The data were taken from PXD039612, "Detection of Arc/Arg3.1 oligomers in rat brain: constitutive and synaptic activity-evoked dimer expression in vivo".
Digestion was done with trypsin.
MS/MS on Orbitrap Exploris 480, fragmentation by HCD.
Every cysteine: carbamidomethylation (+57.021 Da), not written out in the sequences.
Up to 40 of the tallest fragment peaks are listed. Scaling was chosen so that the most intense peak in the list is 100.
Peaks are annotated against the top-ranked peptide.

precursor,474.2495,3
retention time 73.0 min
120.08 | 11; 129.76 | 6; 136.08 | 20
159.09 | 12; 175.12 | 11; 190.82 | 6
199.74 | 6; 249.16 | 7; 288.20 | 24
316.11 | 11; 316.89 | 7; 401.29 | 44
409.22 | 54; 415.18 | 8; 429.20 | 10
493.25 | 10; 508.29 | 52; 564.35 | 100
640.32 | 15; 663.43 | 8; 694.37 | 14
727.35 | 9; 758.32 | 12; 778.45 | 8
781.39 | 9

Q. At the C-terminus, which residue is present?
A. Arginine [R].

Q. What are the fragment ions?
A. y1 at 175.12, y2 at 288.20, y3 at 401.29, y4 at 564.35, y5 at 663.43, y6 at 778.45, b4 at 429.20, b7 at 758.32, internal-GEE at 316.11, internal-GEEV at 415.18, immonium Y at 136.08

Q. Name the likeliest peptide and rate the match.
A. LGEEVDDVYLIR
Match confidence: high, 99%
Close rivals: none
Probable second peptide in the scan: LGHNAFSWVFSR (3+), giving y3 at 409.22, b5 at 493.25, y4 at 508.29, b6 at 640.32, y5 at 694.37, b7 at 727.35